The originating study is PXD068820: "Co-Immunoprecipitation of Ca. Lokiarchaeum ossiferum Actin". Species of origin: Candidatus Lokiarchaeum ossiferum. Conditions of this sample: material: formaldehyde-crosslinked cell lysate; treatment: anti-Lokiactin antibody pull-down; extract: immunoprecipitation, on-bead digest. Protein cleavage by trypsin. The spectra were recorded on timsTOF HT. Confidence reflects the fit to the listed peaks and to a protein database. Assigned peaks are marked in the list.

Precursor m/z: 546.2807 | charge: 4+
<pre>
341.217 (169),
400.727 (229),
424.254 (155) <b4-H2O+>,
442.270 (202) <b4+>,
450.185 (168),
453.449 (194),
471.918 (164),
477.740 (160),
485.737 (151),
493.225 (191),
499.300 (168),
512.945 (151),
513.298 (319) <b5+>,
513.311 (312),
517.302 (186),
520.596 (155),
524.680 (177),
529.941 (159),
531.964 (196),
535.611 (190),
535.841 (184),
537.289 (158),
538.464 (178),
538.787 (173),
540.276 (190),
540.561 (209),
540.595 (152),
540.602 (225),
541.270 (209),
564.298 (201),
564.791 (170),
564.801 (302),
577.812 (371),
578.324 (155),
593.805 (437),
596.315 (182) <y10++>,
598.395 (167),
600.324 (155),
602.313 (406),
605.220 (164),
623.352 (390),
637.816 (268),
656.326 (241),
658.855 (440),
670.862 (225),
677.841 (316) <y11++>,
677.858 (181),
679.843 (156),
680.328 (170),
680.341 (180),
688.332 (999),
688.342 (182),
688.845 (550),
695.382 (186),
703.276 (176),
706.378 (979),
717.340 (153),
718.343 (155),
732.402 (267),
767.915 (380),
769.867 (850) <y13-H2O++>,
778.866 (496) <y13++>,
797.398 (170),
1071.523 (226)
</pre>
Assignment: KAEIALSDYQDHLEATIHK
Match confidence: 90%
Chemical formula: C96H152N26O32
Calculated mass: 2181.1066 Da
Bond coverage: 5 of 18
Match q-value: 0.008
Source protein: histidine kinase (NEF87_004821, A0ABY6HYC7)
Precursor neutral mass: 2181.094 Da
Stretches of unproven order: K1-I4, S7-D8, Q10-K19